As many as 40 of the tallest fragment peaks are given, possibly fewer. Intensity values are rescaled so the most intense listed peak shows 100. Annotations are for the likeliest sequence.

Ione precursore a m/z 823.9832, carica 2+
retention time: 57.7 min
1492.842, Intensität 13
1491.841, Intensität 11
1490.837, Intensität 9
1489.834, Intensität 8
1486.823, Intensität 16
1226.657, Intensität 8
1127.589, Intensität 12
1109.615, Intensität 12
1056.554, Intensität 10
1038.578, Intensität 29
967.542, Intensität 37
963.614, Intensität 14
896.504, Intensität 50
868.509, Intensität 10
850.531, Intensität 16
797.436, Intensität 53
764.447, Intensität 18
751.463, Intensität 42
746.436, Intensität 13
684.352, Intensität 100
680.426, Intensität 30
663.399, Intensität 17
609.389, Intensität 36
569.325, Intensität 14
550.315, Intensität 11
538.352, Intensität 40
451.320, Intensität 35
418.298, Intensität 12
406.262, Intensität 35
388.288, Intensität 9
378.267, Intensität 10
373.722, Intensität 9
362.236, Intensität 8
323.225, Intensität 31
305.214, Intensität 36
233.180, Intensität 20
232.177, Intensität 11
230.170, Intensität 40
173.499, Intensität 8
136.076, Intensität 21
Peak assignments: 136.08 [Y immonium]; 305.21 [tag ion]; 378.27 [a(1)]; 406.26 [b(1)]; 451.32 [y(1)]; 538.35 [y(2)]; 569.33 [b(2)]; 609.39 [y(3)]; 663.40 [y(4)-NH3]; 680.43 [y(4)]; 684.35 [b(3)]; 751.46 [y(5)]; 797.44 [b(4)]; 850.53 [y(6)]; 868.51 [a(5)]; 896.50 [b(5)]; 963.61 [y(7)]; 967.54 [b(6)]; 1038.58 [b(7)]; 1109.62 [b(8)]
ID: [+304.2071]-TYDLVAAASK[+304.2071] (prob. 0.99)
Mods: a TMTpro tag on the N-terminus and a TMTpro tag on K10; Theoretical neutral mass: 1645.9536 Da; Precursor error: -1.1 ppm

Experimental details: Source species: Rattus norvegicus. Conditions of this sample: material: whole brain. The digest was prepared with trypsin. The instrument in this experiment was Orbitrap Fusion; ions were fragmented by HCD.